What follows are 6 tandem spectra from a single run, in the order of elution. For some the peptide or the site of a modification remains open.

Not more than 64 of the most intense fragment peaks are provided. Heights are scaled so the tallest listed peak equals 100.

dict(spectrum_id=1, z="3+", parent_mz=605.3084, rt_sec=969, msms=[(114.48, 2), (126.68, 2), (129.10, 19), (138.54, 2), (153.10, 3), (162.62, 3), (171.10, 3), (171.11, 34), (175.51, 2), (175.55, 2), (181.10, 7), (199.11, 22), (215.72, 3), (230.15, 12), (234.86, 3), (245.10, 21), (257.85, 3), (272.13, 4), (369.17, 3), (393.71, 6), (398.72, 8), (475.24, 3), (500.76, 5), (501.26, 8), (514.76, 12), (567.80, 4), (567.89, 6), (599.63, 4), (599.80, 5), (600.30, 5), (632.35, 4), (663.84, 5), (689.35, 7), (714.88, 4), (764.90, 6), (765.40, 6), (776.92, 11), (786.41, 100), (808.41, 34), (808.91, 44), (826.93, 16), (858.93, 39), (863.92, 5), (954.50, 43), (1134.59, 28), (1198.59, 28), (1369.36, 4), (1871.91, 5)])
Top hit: PTSTTKPM(+15.99)PAPTSQTPR (99%)
Interpreted peaks: 171.11 [a2] | 181.10 [b2-H2O] | 199.11 [b2] | 230.15 [int(TK)] | 245.10 [int(PM(+15.99))] | 393.71 [y7 2+] | 514.76 [b10 2+] | 567.80 [y11-CH4SO 2+] | 599.63 [precursor-NH3 3+] | 599.80 [y11 2+] | 600.30 [y11 2+ isotope] | 663.84 [y12 2+] | 689.35 [y6] | 764.90 [y14 2+] | 765.40 [y14 2+ isotope] | 786.41 [y7] | 808.41 [y15 2+] | 808.91 [y15 2+ isotope] | 826.93 [y16-CH4SO 2+] | 858.93 [y16 2+] | 954.50 [y9] | 1134.59 [y11-CH4SO] | 1198.59 [y11]

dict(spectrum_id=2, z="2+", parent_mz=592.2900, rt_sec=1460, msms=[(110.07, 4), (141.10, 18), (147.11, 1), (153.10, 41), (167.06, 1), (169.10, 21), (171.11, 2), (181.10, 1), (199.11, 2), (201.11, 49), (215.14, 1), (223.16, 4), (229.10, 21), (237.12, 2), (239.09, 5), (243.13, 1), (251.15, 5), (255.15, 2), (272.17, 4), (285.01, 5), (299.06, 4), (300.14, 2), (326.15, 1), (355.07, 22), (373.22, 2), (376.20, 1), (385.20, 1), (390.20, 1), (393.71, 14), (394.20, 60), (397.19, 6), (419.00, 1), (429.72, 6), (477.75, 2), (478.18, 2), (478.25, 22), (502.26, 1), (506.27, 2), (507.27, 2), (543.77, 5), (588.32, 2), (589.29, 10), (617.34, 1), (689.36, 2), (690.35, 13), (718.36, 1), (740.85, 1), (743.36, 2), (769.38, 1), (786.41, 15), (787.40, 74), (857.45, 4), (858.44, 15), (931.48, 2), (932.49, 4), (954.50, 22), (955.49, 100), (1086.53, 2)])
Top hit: PMPAPTSQ(+0.98)TPR (90%)
Interpreted peaks: 141.10 [int(PA-CO)] | 169.10 [int(PA)] | 171.11 [int(PT-CO)] | 181.10 [int(PT-H2O)] | 199.11 [int(PT)] | 201.11 [a2] | 229.10 [b2] | 255.15 [y2-NH3] | 272.17 [y2] | 300.14 [int(MPA)] | 326.15 [b3] | 373.22 [y3] | 385.20 [y7-H2O 2+] | 394.20 [y7 2+] | 397.19 [b4] | 429.72 [y8 2+] | 478.25 [y9 2+] | 502.26 [y4] | 543.77 [y10 2+] | 589.29 [y5] | 690.35 [y6] | 769.38 [y7-H2O] | 787.40 [y7] | 858.44 [y8] | 955.49 [y9] | 1086.53 [y10]

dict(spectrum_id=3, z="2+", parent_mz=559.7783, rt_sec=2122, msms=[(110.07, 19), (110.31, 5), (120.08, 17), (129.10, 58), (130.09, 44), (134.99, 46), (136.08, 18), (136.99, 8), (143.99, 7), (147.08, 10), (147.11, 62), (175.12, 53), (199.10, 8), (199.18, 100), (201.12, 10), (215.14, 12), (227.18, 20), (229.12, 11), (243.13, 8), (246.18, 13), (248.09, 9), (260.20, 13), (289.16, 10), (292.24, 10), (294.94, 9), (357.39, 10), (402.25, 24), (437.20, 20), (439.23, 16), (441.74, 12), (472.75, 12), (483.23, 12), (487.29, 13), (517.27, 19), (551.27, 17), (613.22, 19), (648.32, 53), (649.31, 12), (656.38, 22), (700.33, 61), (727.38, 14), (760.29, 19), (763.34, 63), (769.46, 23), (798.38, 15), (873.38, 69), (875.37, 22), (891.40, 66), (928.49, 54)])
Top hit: LLQDMDINR isolated at M+1 (80%); or LLQ(+0.98)DMDINR (10%)
A deamidated peptide is hard to tell from a heavier isotope of the unmodified one.
Interpreted peaks under the best match: 175.12 [y1] | 199.18 [a2] | 227.18 [b2] | 289.16 [y2] | 402.25 [y3] | 437.20 [y7-H2O 2+] | 517.27 [y4] | 648.32 [y5] | 763.34 [y6] | 873.38 [y7-H2O] | 891.40 [y7]

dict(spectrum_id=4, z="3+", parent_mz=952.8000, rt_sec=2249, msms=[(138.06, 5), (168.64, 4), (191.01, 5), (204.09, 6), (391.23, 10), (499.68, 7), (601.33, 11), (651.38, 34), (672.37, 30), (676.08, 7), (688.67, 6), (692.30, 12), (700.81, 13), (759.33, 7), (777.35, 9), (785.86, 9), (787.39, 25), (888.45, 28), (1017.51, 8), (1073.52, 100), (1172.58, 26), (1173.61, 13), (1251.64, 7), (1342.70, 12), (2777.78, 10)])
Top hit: ETEQDRPSQNNTIGLVGQTDAPEVTR isolated at M+1 (90%)
Interpreted peaks: 601.33 [y5] | 672.37 [y6] | 692.30 [b12-NH3 2+] | 700.81 [b12 2+] | 759.33 [b6] | 777.35 [b14-NH3 2+] | 785.86 [b14 2+] | 787.39 [y7] | 888.45 [y8] | 1073.52 [y10] | 1172.58 [y11] | 1342.70 [y13]

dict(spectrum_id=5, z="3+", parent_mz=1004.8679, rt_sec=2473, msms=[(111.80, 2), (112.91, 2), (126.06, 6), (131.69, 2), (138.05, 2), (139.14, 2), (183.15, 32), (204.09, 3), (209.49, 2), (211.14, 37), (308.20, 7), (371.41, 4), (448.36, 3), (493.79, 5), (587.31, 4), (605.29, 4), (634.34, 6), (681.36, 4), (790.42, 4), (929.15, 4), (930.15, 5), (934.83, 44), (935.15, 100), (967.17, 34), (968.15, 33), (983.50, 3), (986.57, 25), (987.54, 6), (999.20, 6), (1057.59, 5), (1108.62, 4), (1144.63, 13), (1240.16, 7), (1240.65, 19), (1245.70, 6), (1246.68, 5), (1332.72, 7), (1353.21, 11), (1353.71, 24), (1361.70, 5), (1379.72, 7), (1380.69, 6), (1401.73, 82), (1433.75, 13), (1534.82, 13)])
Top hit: LPPPEPTTVASTTSVTTSTSAPVRPTSTTK (90%)
Interpreted peaks: 183.15 [a2] | 211.14 [b2] | 308.20 [b3] | 493.79 [y9 2+] | 634.34 [y6] | 967.17 [y29 3+] | 986.57 [y9] | 999.20 [precursor-NH3 3+] | 1057.59 [y10] | 1144.63 [y11] | 1240.16 [y25 2+] | 1240.65 [y25 2+ isotope] | 1245.70 [y12] | 1332.72 [y13] | 1353.21 [y27 2+] | 1353.71 [y27 2+ isotope] | 1361.70 [b14-H2O] | 1379.72 [b14] | 1401.73 [y28 2+] | 1433.75 [y14] | 1534.82 [y15]

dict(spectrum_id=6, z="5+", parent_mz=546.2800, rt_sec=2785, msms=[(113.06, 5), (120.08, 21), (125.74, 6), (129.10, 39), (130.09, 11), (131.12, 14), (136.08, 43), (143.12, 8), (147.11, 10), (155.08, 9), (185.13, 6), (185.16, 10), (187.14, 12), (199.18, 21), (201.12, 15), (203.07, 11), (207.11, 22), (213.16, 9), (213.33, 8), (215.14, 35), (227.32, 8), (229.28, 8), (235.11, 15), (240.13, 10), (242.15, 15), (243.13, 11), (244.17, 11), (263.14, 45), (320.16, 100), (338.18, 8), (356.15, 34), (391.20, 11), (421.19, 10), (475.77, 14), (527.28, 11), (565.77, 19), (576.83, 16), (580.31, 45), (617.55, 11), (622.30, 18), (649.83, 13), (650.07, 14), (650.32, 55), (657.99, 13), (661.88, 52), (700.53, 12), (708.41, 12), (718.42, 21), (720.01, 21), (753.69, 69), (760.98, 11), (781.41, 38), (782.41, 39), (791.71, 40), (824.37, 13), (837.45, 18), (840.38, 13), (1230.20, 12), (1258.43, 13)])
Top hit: LQLLTGEHRPEDEEELEKELYR isolated at M+1 (90%)
Interpreted peaks: 136.08 [immonium Y] | 242.15 [b2] | 338.18 [y2] | 475.77 [y7 2+] | 580.31 [y4] | 657.99 [y15 3+] | 708.41 [y5] | 720.01 [y17 3+] | 753.69 [y18 3+] | 837.45 [y6]

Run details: Sample origin: Homo sapiens. The proteins had been digested by trypsin. The data were collected using HCD fragmentation.